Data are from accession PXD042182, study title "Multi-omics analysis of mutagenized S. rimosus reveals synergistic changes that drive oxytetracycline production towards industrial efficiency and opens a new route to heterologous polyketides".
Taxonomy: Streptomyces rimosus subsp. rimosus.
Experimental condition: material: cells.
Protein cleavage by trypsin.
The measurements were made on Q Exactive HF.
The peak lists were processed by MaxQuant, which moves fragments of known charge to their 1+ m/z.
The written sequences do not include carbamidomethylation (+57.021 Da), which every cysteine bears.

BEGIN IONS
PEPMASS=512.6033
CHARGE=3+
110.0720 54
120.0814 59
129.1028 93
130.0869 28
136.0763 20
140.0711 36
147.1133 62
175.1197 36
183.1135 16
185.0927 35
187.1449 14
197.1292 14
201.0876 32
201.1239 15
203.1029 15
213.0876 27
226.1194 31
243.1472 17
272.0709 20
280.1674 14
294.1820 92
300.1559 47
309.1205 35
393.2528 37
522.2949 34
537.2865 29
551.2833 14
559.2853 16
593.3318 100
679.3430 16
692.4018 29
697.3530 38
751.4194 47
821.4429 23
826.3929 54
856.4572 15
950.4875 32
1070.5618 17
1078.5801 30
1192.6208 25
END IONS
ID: ETLNKEEVAEVFK - 99%
Modifications: none; Calculated mass: 1534.7879 Da; From protein: ATP-dependent zinc metalloprotease FtsH (ftsH1, A0ABY3Z1S7); Location: 599-611; Taxon: Streptomyces rimosus; Residues the ladder does not order: E1-L3
Peak annotations:
147.1133	y_1
294.1820	y_2
393.2528	y_3
197.1292	y_3++
522.2949	y_4
593.3318	y_5
692.4018	y_6
821.4429	y_7
950.4875	y_8
1078.5801	y_9
1192.6208	y_10
129.1028	y_1-H2O
130.0869	y_1-NH3
213.0876	b_2-H2O
697.3530	b_6-H2O
826.3929	b_7-H2O
203.1029	a_2
201.0876	AE internal
243.1472	NK internal
300.1559	EVA internal
120.0814	imm. F